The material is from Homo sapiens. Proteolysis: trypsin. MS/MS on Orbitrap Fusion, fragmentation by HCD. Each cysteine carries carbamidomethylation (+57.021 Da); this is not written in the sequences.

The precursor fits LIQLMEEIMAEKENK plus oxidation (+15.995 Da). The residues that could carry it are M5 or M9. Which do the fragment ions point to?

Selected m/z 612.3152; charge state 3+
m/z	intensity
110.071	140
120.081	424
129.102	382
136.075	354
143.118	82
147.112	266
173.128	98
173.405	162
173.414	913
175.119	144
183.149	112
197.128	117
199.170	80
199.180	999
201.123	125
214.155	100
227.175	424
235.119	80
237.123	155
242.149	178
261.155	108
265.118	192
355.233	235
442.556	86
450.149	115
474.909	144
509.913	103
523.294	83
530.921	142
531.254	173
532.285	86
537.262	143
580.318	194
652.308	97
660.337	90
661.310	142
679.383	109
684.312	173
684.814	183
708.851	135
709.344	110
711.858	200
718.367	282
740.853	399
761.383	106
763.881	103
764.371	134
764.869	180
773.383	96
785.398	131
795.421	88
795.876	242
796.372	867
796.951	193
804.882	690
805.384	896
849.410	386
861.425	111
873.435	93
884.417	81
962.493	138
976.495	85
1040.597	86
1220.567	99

The residue carrying it is M5: LIQLM[Oxidation]EEIMAEKENK. M5, not M9, is consistent with y7 at 849.410, b7 at 873.435 and y8 at 962.493.

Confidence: firm
Assigned peaks: y1-H2O (129.102), y1 (147.112), a2 (199.180), int. IQ-CO (214.155), b2 (227.175), int. IQ (242.149), y2 (261.155), b3 (355.233), y9-H2O++ (537.262), y11-CH4SO++ (652.308), y11++ (684.312), y11++ M+1 (684.814), y12-CH4SO++ (708.851), y6 (718.367), y12++ (740.853), y13-H2O++ (795.876), y13-NH3++ (796.372), y13++ (804.882), y13++ M+1 (805.384), y7 (849.410), y14++ (861.425), b7 (873.435), y8 (962.493)